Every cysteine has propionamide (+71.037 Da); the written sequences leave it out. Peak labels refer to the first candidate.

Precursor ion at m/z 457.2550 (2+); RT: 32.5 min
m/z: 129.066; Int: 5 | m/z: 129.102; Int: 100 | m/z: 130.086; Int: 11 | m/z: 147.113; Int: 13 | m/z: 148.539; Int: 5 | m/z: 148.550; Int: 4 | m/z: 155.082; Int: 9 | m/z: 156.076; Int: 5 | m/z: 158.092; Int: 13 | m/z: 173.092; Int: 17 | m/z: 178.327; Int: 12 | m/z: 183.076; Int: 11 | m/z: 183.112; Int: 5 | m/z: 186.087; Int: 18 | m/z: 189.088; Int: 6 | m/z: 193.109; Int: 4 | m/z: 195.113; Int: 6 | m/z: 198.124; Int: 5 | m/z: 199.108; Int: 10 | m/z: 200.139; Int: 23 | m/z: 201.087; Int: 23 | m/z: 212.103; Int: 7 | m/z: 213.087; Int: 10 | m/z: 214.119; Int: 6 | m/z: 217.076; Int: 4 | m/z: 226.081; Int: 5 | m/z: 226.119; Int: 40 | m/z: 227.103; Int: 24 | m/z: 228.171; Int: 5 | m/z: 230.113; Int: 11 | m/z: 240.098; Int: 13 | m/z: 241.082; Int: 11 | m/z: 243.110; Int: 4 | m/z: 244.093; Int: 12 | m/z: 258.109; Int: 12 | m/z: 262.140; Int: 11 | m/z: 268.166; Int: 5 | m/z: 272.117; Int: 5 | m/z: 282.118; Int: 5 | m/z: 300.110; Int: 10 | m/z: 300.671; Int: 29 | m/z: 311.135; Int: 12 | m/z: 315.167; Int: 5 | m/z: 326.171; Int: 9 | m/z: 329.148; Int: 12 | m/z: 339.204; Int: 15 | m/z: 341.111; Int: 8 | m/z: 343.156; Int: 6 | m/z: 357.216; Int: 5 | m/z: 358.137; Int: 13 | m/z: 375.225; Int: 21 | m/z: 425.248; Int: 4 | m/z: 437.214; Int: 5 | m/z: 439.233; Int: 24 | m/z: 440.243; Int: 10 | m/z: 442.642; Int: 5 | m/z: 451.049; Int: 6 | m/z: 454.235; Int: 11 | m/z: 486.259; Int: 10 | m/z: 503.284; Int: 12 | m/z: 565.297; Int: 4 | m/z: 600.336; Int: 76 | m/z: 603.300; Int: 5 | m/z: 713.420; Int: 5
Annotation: 147.113 is y1; 262.140 is y2; 375.225 is y3; 503.284 is y4; 600.336 is y5; 300.671 is y5^2+; 713.420 is y6; 357.216 is y6^2+; 201.087 is b2; 129.102 is y1-H2O; 130.086 is y1-NH3; 486.259 is y4-NH3; 183.076 is b2-H2O; 173.092 is a2; 339.204 is internal IPQ
Candidate: EAIPQIDK [99%]
Modified residues: none
Mass error: +4.2 ppm
Backbone bonds with an ion: 6 of 7
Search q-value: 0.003
Observed mass: 912.495 Da
Termini: one end was not made by the enzyme
Order not shown by the fragments: E1-A2

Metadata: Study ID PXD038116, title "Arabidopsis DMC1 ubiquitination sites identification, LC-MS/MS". Protease for the digest: trypsin. Acquired on Orbitrap Fusion Lumos.